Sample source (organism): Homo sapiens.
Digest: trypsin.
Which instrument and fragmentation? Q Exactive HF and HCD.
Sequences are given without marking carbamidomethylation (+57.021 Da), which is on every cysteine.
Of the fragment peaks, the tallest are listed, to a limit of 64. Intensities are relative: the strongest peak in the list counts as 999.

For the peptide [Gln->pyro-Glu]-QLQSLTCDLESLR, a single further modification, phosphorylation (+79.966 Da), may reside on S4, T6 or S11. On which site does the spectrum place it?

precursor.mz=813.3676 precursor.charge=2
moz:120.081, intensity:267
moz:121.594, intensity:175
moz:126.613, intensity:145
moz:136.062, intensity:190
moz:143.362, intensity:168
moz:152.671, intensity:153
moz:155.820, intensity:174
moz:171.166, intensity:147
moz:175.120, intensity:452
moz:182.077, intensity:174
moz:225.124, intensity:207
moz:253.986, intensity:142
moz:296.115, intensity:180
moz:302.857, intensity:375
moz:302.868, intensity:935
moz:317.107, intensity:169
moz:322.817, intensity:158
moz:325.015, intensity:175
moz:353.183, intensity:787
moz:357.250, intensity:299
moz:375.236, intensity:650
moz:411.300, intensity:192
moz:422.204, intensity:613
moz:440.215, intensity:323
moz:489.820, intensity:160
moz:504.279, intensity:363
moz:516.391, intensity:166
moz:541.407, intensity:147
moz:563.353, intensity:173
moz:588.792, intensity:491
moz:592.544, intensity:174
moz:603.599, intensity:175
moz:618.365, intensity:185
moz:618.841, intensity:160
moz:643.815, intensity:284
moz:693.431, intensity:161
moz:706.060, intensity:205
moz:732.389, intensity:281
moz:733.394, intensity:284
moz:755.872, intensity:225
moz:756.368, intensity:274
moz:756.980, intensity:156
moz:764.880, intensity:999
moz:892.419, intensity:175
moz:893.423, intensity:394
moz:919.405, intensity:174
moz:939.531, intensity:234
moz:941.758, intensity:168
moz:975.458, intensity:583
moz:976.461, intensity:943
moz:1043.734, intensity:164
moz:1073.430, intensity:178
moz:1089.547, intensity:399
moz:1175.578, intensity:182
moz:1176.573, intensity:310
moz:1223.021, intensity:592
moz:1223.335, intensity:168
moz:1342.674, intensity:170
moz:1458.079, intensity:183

The site of modification is T6; the peptide is [Gln->pyro-Glu]-QLQSLT[Phospho]CDLESLR. Fits T6, not S4: b4 at 440.215 and y8 at 1073.430. Ion(s) y3 at 375.236, y4 at 504.279 and y6 at 732.389: match for T6, no match for S11.

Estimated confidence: 99%
Ions assigned: 175.120 is y1 | 225.124 is b2 | 353.183 is b3 | 375.236 is y3 | 422.204 is b4-H2O | 440.215 is b4 | 504.279 is y4 | 732.389 is y6 | 892.419 is y7 | 975.458 is y8-H3PO4 | 1073.430 is y8 | 1175.578 is y10-H3PO4